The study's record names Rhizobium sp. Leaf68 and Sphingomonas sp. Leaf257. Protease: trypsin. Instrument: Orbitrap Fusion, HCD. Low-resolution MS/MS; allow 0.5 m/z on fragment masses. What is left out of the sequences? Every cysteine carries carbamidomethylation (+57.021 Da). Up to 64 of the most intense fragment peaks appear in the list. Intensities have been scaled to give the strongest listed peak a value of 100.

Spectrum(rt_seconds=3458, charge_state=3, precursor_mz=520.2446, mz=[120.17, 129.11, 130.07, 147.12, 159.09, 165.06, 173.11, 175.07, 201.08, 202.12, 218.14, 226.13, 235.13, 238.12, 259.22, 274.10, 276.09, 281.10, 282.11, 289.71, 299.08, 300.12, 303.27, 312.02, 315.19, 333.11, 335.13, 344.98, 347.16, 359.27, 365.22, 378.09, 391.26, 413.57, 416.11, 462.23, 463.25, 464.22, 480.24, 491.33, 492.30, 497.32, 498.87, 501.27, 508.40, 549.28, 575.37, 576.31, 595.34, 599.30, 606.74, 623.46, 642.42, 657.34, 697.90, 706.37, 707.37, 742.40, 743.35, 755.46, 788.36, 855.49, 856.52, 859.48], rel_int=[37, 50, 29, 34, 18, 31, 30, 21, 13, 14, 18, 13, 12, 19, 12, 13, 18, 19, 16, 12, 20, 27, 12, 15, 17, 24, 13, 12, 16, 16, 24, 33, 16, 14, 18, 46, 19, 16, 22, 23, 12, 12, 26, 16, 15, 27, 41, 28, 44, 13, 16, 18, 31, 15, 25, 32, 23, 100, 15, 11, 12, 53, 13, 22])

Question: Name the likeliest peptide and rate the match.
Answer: M(+15.99)QADNKLFDDFAK (very strong, 99%)

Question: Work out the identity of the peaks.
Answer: 120.17 Imm-F | 129.11 y1-H2O+ | 147.12 y1+ | 218.14 y2+ | 276.09 b2+ | 347.16 b3+ | 365.22 y3+ | 462.23 b4+ | 480.24 y4+ | 549.28 y9++ | 595.34 y5+ | 642.42 y11++ | 706.37 y12++ | 742.40 y6+ | 743.35 y6+ 13C | 855.49 y7+ | 856.52 y7+ 13C

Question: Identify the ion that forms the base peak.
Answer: Peak at m/z 742.40, assigned y6+: the last 6 residues (FDDFAK), charge 1+.

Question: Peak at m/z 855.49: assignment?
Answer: m/z 855.49 is identified as y7+, representing the last 7 residues (LFDDFAK), charge 1+.